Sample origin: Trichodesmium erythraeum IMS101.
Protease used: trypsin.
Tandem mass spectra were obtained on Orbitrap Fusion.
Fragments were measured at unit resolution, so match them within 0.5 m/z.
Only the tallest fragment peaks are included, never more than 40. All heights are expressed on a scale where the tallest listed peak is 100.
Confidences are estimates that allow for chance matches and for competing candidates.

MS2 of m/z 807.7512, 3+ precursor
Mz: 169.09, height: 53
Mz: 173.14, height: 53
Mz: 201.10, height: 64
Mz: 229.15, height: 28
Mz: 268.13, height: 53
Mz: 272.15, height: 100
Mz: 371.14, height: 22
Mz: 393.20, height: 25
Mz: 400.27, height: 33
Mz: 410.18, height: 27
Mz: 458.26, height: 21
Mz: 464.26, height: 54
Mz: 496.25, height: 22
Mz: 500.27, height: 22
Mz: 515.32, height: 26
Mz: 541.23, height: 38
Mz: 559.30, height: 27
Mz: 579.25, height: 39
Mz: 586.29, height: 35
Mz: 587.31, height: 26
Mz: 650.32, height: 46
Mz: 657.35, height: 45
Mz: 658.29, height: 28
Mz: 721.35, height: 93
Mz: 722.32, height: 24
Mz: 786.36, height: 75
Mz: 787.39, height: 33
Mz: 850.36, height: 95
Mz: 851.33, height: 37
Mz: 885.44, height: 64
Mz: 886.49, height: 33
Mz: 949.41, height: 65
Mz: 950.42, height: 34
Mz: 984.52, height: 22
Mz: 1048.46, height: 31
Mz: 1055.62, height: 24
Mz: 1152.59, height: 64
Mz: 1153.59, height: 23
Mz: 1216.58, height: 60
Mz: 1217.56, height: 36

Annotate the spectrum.
173.14 is a(2) | 201.10 is b(2) | 229.15 is y(2)-NH3 | 272.15 is b(3) | 371.14 is b(4) | 393.20 is y(3) | 410.18 is b(5)-H2O | 464.26 is y(4) | 541.23 is b(6)-H2O | 559.30 is b(6) | 579.25 is y(5) | 650.32 is y(6) | 721.35 is y(7) | 722.32 is y(7) iso1 | 786.36 is b(16)²⁺ | 850.36 is y(8) | 851.33 is y(8) iso1 | 949.41 is y(9) | 950.42 is y(9) iso1 | 984.52 is b(10)-NH3 | 1048.46 is y(10) | 1216.58 is y(12) | 1217.56 is y(12) iso1

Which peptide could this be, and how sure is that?
SIAVGMVETLGFPAVVEAADAM(ox)VK
ID confidence: confident, 99%

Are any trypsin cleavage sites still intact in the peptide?
Zero missed sites.